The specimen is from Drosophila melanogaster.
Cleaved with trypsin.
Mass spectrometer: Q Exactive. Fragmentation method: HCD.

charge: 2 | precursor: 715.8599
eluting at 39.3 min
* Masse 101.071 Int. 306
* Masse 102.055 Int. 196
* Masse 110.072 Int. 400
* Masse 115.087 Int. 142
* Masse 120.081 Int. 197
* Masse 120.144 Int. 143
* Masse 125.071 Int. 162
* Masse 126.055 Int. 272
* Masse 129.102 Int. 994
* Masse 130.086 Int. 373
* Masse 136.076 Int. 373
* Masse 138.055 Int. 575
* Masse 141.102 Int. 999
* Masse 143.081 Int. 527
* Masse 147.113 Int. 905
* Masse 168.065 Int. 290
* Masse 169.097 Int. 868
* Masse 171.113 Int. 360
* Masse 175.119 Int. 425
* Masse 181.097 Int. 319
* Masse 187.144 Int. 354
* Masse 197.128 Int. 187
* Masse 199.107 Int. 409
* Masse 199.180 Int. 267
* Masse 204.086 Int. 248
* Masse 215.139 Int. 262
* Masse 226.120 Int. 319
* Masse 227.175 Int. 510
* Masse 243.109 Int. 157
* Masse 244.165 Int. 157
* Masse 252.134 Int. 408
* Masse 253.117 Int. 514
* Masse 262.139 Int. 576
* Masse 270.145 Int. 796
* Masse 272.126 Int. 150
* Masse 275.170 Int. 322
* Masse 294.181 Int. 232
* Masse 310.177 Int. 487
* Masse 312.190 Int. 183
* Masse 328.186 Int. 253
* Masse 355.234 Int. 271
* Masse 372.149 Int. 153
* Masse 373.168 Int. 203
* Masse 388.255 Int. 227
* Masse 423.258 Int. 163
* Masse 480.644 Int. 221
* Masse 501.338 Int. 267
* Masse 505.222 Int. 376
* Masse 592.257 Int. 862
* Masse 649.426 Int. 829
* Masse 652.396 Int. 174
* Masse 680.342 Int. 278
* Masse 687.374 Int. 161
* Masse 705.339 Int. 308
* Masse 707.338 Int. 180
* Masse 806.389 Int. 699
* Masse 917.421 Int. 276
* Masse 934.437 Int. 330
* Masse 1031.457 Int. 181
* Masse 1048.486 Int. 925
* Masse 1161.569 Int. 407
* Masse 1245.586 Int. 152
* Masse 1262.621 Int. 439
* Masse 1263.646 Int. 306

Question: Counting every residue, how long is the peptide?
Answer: 13 residues.

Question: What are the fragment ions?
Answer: y1 +K = 147.113, y2 +D = 262.139, y4 +NE = 505.222, y5 +S = 592.257, y6 +L = 705.339, y7 +T = 806.389, y8 +Q = 934.437, y9 +N = 1048.486, y10 +L = 1161.569, y11 +T = 1262.621, y12++ +P = 680.342, b2 +AP = 169.097, b3 +T = 270.145, y1-H2O = 129.102, y1-NH3 = 130.086, y3-H2O = 373.168, y8-NH3 = 917.421, y9-NH3 = 1031.457, y11-NH3 = 1245.586, b3-H2O = 252.134, a2 = 141.102, parent-NH3++ = 707.338, internal PT-CO = 171.113, internal PT-H2O = 181.097, internal TL-CO = 187.144, internal TL-H2O = 197.128, internal PT = 199.107, internal TL = 215.139, internal NQ = 243.109, internal PTL-H2O = 294.181, internal PTL = 312.190, immonium Q = 101.071, immonium E = 102.055

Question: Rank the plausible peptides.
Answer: APTLNQTLSNEDK
Certainty: confident

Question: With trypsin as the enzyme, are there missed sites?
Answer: No, none.